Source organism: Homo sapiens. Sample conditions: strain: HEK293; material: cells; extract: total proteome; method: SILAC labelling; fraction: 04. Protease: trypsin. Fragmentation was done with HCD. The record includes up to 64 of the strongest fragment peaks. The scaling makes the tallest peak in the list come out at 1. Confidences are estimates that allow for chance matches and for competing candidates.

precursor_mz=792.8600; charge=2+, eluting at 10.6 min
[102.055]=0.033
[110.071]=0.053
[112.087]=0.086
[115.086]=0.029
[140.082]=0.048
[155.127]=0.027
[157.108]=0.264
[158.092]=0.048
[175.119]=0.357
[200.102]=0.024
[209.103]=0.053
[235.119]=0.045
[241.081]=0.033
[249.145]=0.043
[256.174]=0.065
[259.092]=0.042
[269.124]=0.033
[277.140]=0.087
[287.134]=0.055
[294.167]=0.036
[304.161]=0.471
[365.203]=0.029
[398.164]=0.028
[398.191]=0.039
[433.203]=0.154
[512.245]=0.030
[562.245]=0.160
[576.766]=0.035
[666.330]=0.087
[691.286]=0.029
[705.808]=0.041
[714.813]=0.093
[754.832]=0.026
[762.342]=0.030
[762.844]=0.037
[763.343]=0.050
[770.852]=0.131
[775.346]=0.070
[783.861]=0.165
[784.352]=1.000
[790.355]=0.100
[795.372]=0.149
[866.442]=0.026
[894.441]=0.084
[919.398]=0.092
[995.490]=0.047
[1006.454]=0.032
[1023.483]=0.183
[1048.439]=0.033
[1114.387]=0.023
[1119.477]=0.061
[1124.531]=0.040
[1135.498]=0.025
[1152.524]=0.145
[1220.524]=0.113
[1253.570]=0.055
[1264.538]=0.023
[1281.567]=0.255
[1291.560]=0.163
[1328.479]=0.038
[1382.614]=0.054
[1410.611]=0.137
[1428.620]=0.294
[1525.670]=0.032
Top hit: RHATAEEVEEEER
Confidence: 0.90
Modified residues: none
Calculated monoisotopic mass: 1583.7176 Da
Error: -7.6 ppm
Matched intensity: 88%
Backbone bonds with an ion: 12 of 12
From protein: Ribosome biogenesis protein BRX1 homolog (BRIX1, Q8TDN6)
Stretches of unproven order: none
Peak annotations: 102.055 = E immonium, 110.071 = H immonium, 112.087 = R-NH3 immonium, 157.108 = y1-H2O, 158.092 = y1-NH3, 175.119 = y1, 209.103 = internal HA, 241.081 = internal EE-H2O, 259.092 = internal EE, 277.140 = b2-NH3, 287.134 = y2-NH3, 294.167 = b2, 304.161 = y2, 365.203 = b3, 398.191 = b7++, 433.203 = y3, 512.245 = b9++, 562.245 = y4, 576.766 = b10++, 666.330 = b6, 691.286 = y5, 705.808 = b12++, 714.813 = y12++, 783.861 = precursor-H2O++, 784.352 = precursor-NH3++, 790.355 = y6, 795.372 = b7, 866.442 = a8, 894.441 = b8, 919.398 = y7, 995.490 = a9, 1006.454 = b9-NH3, 1023.483 = b9, 1048.439 = y8, 1119.477 = y9, 1124.531 = a10, 1135.498 = b10-NH3, 1152.524 = b10, 1220.524 = y10, 1253.570 = a11, 1264.538 = b11-NH3, 1281.567 = b11, 1291.560 = y11, 1382.614 = a12, 1410.611 = b12, 1428.620 = y12